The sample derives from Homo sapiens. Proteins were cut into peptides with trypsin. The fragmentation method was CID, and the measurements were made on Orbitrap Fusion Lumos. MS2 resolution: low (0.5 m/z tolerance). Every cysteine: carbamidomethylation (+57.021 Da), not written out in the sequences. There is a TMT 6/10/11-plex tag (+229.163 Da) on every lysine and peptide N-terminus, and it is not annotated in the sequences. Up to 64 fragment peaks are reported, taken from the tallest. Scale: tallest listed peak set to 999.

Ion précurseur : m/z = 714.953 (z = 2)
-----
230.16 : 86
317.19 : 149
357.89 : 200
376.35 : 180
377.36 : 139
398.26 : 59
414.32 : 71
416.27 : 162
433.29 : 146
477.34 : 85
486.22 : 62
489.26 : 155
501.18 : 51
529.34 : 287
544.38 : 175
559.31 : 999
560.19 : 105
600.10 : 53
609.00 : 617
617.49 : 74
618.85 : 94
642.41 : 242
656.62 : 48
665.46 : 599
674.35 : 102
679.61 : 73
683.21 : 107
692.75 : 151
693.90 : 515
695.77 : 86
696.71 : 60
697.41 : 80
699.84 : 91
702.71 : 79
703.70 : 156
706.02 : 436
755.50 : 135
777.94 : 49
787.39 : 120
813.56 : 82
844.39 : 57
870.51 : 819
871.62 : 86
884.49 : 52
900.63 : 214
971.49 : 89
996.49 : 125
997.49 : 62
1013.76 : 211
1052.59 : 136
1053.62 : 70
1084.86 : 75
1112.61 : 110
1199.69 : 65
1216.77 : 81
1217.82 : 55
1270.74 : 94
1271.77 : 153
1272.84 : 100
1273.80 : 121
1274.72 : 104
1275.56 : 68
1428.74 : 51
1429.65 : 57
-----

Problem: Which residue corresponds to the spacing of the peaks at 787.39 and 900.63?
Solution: The step is 113.24; leucine or isoleucine (L/I) has residue mass 113.08 and matches it.

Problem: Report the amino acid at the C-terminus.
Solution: Arginine, R.

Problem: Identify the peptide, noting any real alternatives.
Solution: SVILLDTLLGR
Est. probability: 99%
Lower-ranked matches: none in contention

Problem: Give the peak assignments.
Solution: {"b(1)": 317.19, "b(2)-H2O": 398.26, "b(2)": 416.27, "b(3)": 529.34, "y(5)": 559.31, "y(5) 13C": 560.19, "b(4)": 642.41, "y(6)": 674.35, "parent-H2O++": 706.02, "b(5)": 755.50, "y(7)": 787.39, "b(6)": 870.51, "b(6) 13C": 871.62, "y(8)": 900.63, "b(7)": 971.49, "y(9)": 1013.76, "b(8)": 1084.86, "y(10)": 1112.61}